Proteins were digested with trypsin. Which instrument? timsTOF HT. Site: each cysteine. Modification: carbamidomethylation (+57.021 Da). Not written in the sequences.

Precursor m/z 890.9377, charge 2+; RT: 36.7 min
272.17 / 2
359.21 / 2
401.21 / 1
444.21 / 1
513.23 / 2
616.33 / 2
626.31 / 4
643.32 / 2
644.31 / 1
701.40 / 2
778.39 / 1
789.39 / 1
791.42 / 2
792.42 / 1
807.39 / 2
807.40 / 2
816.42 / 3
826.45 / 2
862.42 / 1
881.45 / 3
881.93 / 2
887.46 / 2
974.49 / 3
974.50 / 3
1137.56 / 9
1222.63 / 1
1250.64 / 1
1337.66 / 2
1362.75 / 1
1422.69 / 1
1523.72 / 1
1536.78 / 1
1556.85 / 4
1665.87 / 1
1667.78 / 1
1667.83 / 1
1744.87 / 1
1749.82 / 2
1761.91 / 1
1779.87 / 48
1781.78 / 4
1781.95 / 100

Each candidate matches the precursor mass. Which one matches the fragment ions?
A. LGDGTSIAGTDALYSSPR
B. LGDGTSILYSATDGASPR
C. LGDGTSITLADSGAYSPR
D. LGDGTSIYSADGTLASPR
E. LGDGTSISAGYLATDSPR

Result: D, LGDGTSIYSADGTLASPR. Number of matched b and y ions: 9 for A, 9 for B, 9 for C, 14 for D and 9 for E.

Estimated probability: 0.99
Ions assigned: [(1137.56, "y11"), (626.31, "b7-H2O"), (974.49, "y10"), (816.42, "y8"), (701.40, "y7"), (887.46, "y9"), (616.33, "a7"), (513.23, "b6-H2O"), (807.39, "b8"), (881.93, "prec-H2O++"), (359.21, "y3"), (272.17, "y2"), (1337.66, "y13"), (444.21, "b5"), (789.39, "b8-H2O"), (1667.78, "y17"), (1422.69, "b15"), (644.31, "b7"), (1250.64, "y12")]